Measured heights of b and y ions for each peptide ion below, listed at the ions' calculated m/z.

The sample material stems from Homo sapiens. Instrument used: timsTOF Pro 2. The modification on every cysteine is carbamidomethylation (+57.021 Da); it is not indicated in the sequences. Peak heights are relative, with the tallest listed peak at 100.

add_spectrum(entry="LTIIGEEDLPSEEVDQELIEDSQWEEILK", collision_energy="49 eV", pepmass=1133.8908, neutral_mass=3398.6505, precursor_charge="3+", data={984.525: (100, "b9"), 871.441: (88, "b8"), 1147.563: (76, "y9"), 638.806: (58, "y10^2"), 945.504: (45, "y7"), 1387.151: (44, "y23^2"), 695.348: (42, "y11^2"), 627.371: (40, "b6"), 1208.574: (37, "y20^2"), 1032.536: (36, "y8"), 1502.774: (36, "y12"), 751.891: (35, "y12^2"), 328.223: (34, "b3"), 880.441: (34, "y14^2"), 1276.606: (33, "y10"), 631.366: (32, "y5"), 502.324: (32, "y4"), 1081.578: (32, "b10"), 1426.695: (31, "b13"), 1297.652: (30, "b12"), 817.445: (28, "y6"), 1168.610: (26, "b11"), 1322.629: (26, "y22^2"), 441.307: (25, "b4"), 373.281: (22, "y3"), 1389.690: (21, "y11"), 756.414: (18, "b7"), 1525.763: (10, "b14"), 1052.010: (4, "y17^2")})

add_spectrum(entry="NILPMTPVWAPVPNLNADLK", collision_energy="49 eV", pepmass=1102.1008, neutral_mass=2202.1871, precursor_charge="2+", data={375.224: (100, "y3"), 1123.597: (64, "b10"), 866.480: (48, "b8"), 1080.605: (47, "y10"), 341.218: (45, "b3"), 767.412: (42, "b7"), 1220.650: (42, "b11"), 446.261: (39, "y4"), 884.484: (36, "y8"), 1052.560: (33, "b9"), 670.359: (26, "b6"), 1337.721: (24, "y12"), 569.312: (12, "b5"), 1634.890: (11, "y15")})

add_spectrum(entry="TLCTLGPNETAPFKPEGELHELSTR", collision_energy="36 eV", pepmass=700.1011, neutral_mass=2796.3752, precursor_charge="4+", data={820.426: (100, "y14^2"), 1105.048: (47, "y20^2"), 855.944: (45, "y15^2"), 428.238: (41, "y7^2"), 585.791: (40, "y10^2"), 742.384: (39, "y6"), 1041.532: (37, "y9"), 375.170: (32, "b3"), 1267.628: (31, "y11"), 476.283: (29, "y4"), 855.468: (25, "y7"), 1028.506: (25, "b19^2"), 634.318: (23, "y11^2"), 605.325: (20, "y5"), 698.365: (11, "y12^2"), 906.468: (4, "y16^2")})

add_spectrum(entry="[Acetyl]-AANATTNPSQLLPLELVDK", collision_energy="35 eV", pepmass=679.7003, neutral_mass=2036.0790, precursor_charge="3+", data={813.472: (100, "y7"), 299.135: (41, "b3"), 627.869: (40, "y11^2"), 471.220: (33, "b5"), 474.292: (32, "y4"), 572.267: (31, "b6"), 676.395: (30, "y12^2"), 1465.826: (29, "y13"), 716.419: (28, "y6"), 686.310: (27, "b7"), 407.239: (26, "y7^2"), 1039.640: (21, "y9"), 998.454: (21, "b10"), 1167.698: (21, "y10"), 1351.783: (20, "y12"), 370.172: (19, "b4"), 1111.538: (16, "b11"), 926.556: (15, "y8"), 1254.730: (14, "y11"), 870.395: (3, "b9")})

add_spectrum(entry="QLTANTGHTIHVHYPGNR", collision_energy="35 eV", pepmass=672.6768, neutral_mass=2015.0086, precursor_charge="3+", data={443.236: (100, "y4"), 887.940: (72, "y16^2"), 372.183: (68, "y6^2"), 490.246: (61, "y8^2"), 744.876: (53, "y13^2"), 694.353: (50, "y12^2"), 944.482: (50, "y17^2"), 597.312: (48, "y10^2"), 801.898: (45, "y14^2"), 242.150: (41, "b2"), 787.397: (40, "b14^2"), 837.416: (40, "y15^2"), 1193.617: (38, "y10"), 519.272: (37, "b10^2"), 606.299: (37, "y5"), 924.453: (37, "b9"), 743.358: (36, "y6"), 842.427: (29, "y7"), 528.278: (29, "b5"), 979.486: (19, "y8"), 637.336: (15, "b12^2"), 1273.665: (5, "b12")})

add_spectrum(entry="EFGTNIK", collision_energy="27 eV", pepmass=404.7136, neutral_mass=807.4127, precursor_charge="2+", data={679.377: (100, "y6"), 532.309: (100, "y5"), 260.197: (48, "y2"), 475.287: (48, "y4"), 374.240: (32, "y3")})

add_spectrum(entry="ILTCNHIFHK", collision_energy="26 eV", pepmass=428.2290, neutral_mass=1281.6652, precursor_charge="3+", data={478.232: (100, "y7^2"), 585.298: (96, "y9^2"), 528.756: (76, "y8^2"), 431.240: (54, "y3"), 795.426: (54, "y6"), 544.324: (45, "y4")})

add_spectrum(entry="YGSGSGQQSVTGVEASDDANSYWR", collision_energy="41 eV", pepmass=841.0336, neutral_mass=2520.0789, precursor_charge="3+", data={951.417: (100, "b10"), 592.752: (63, "y10^2"), 361.198: (56, "y2"), 611.294: (56, "y4"), 1026.427: (55, "y8"), 1208.554: (55, "b13"), 765.316: (49, "b8"), 657.273: (47, "y11^2"), 796.374: (45, "y6"), 524.262: (45, "y3"), 1313.539: (44, "y11"), 911.401: (44, "y7"), 725.337: (36, "y5"), 1113.460: (30, "y9"), 1184.497: (24, "y10"), 852.348: (5, "b9")})

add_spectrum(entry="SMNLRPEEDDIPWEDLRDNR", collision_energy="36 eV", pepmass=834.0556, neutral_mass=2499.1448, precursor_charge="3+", data={1106.502: (100, "b18^2"), 657.333: (84, "y10^2"), 714.847: (82, "y11^2"), 792.362: (79, "b13^2"), 552.265: (76, "y8^2"), 394.704: (73, "y6^2"), 1048.989: (66, "b17^2"), 289.162: (64, "y2"), 602.308: (60, "b5"), 1163.524: (57, "b19^2"), 949.929: (47, "y15^2"), 836.882: (43, "y13^2"), 957.446: (34, "b8"), 901.403: (30, "y14^2"), 828.403: (28, "b7"), 1187.500: (21, "b10"), 856.883: (8, "b14^2"), 1072.473: (7, "b9"), 1300.584: (7, "b11")})

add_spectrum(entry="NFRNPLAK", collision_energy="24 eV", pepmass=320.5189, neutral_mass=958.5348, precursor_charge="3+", data={331.234: (100, "y3"), 214.647: (44, "y4^2"), 218.150: (36, "y2"), 532.263: (32, "b4"), 315.161: (30, "b5^2"), 423.253: (25, "y7^2"), 418.220: (23, "b3"), 428.287: (21, "y4"), 629.315: (14, "b5")})

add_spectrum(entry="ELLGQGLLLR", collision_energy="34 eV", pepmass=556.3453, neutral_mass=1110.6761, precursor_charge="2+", data={756.473: (100, "y7"), 571.393: (71, "y5"), 869.557: (48, "y8"), 401.287: (27, "y3"), 699.451: (24, "y6"), 356.218: (12, "b3"), 413.239: (10, "b4"), 288.203: (10, "y2"), 243.134: (9, "b2"), 711.404: (6, "b7"), 982.641: (4, "y9"), 514.371: (3, "y4")})

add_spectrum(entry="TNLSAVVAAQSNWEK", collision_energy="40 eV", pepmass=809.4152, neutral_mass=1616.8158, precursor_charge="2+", data={933.442: (100, "y8"), 1032.511: (94, "y9"), 685.388: (94, "b7"), 586.320: (80, "b6"), 1131.579: (69, "y10"), 663.310: (67, "y5"), 1042.553: (65, "b11"), 329.182: (60, "b3"), 862.405: (60, "y7"), 216.098: (52, "b2"), 576.278: (48, "y4"), 462.235: (45, "y3"), 955.521: (45, "b10"), 791.368: (42, "y6"), 1289.648: (40, "y12"), 1402.733: (40, "y13"), 1202.616: (38, "y11"), 416.214: (37, "b4"), 487.251: (36, "b5"), 756.425: (31, "b8")})

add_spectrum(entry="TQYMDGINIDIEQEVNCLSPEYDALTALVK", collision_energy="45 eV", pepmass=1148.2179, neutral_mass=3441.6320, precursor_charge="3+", data={430.302: (100, "y4"), 790.405: (74, "y14^2"), 961.482: (73, "y17^2"), 653.848: (62, "y12^2"), 809.350: (62, "b7"), 696.266: (47, "b6")})